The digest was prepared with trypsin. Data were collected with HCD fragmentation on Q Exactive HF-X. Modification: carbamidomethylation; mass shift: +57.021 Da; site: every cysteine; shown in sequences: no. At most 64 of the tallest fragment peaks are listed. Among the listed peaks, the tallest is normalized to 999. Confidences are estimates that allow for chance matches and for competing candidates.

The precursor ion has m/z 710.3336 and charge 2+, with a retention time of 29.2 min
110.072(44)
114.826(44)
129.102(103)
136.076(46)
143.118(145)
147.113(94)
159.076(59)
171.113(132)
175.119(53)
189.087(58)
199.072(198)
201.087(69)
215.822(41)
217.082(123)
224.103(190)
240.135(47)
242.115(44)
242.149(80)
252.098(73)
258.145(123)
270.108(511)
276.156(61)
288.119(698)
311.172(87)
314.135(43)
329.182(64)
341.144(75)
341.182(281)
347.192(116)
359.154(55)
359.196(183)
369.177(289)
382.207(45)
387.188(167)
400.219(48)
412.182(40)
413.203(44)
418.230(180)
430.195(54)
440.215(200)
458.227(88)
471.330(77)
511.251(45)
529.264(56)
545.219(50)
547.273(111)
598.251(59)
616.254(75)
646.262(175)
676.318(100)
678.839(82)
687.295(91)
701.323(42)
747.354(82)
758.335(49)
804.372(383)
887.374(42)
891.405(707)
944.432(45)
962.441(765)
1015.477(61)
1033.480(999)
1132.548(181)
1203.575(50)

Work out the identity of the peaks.
* 147.113 = y1 +K
* 276.156 = y2 +E
* 347.192 = y3 +A
* 418.230 = y4 +A
* 547.273 = y5 +E
* 676.318 = y6 +E
* 747.354 = y7 +A
* 804.372 = y8 +G
* 891.405 = y9 +S
* 962.441 = y10 +A
* 1033.480 = y11 +A
* 1132.548 = y12 +V
* 1203.575 = y13 +A
* 217.082 = b2 +ES
* 288.119 = b3 +A
* 387.188 = b4 +V
* 458.227 = b5 +A
* 529.264 = b6 +A
* 129.102 = y1-H2O
* 258.145 = y2-H2O
* 329.182 = y3-H2O
* 400.219 = y4-H2O
* 944.432 = y10-H2O
* 1015.477 = y11-H2O
* 199.072 = b2-H2O
* 270.108 = b3-H2O
* 369.177 = b4-H2O
* 440.215 = b5-H2O
* 511.251 = b6-H2O
* 189.087 = a2
* 701.323 = precursor-H2O++
* 143.118 = internal AV-CO
* 159.076 = internal SA
* 171.113 = internal AV
* 201.087 = internal AE
* 242.149 = internal AVA

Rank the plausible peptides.
ESAVAASGAEEAAEK (99%)

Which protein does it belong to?
TIC 20 related, plastid import (TIC, D8LTM8), residues 73 to 87.

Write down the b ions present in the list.
b2, b3, b4, b5 and b6.

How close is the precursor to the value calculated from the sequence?
Taking 710.3335 as the calculated m/z, the error equals +0.1 ppm.